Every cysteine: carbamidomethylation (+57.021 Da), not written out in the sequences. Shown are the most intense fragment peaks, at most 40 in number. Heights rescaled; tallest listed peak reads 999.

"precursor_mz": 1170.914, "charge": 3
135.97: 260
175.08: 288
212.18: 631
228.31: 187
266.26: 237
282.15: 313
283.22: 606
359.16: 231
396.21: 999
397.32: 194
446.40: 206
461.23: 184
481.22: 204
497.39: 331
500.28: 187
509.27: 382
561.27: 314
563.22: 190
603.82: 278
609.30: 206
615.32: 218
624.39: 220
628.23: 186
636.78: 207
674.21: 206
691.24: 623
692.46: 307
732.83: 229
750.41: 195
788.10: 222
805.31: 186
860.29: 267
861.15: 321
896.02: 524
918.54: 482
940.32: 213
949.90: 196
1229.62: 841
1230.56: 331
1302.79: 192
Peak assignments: b4 = 396.21, y12 = 1229.62, b2 = 212.18, y7 = 691.24, b3 = 283.22, y17^2 or b17^2 = 896.02, y9 = 918.54, b5 = 509.27, y12 isotope = 1230.56, y1 = 175.08, y16^2 or b16^2 = 860.29, imm Y = 135.97, y3 = 359.16, y12^2 = 615.32, y7-NH3 = 674.21, y4 = 446.40, b4 isotope = 397.32, y25-H2O^2 = 1302.79
Proposed sequence: NPALITMFDRPTFSAGAVYIDPDVNISGTSPSR via the M+1 peak (unlikely, 25%) or NPALITMFDR[+0.9840]PTFSAGAVYIDPDVNISGTSPSR (unlikely, 10%) or none of these (likely, 65%)

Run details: The origin of the sample is Salmonella phage SPN3US. Proteins were digested with trypsin. Which instrument? Orbitrap Fusion Lumos. Fragments were measured at unit resolution, so match them within 0.5 m/z.